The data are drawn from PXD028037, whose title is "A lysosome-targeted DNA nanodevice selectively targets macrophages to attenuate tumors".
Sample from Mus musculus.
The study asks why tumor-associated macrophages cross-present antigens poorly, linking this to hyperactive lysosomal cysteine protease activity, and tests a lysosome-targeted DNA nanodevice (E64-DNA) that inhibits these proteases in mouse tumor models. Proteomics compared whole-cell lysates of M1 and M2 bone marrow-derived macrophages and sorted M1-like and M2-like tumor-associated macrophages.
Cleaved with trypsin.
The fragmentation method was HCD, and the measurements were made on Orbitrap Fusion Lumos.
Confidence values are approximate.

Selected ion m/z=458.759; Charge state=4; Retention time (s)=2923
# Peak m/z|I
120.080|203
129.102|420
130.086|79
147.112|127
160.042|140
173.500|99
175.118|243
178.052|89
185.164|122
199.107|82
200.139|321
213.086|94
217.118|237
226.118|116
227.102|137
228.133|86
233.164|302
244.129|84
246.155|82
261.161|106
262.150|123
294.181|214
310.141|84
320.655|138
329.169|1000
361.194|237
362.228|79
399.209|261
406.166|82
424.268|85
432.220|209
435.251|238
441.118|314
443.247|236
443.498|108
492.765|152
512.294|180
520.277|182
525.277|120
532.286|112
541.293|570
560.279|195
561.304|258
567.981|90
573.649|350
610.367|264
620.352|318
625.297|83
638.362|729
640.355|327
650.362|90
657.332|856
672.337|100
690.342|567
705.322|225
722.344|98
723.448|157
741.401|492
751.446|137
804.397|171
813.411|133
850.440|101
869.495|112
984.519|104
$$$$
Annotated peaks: 175.12 = y1, 262.15 = y2, 399.21 = y3, 512.29 = y4, 640.36 = y5, 741.40 = y6, 869.50 = y7, 435.25 = y7++, 984.52 = y8, 492.77 = y8++, 541.29 = y9++, 361.19 = y9+++, 573.65 = y15+++, 638.36 = b6, 751.45 = b7, 532.29 = y9-H2O++, 620.35 = b6-H2O, 610.37 = a6, 723.45 = a7, 525.28 = internal PRPSS
Peptide call: LPRPSSLPDKTQLHSR
Probability: 99%
Elemental formula: C79H134N26O24
Monoisotopic mass: 1831.0064 Da
Share of listed intensity explained: 38%
Bonds covered: 11 of 15
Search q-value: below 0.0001
Protein match: Fermitin family homolog 3 (Fermt3, Q8K1B8)
Protein positions: 213-228
Species: Mus musculus
Precursor neutral mass: 1831.007 Da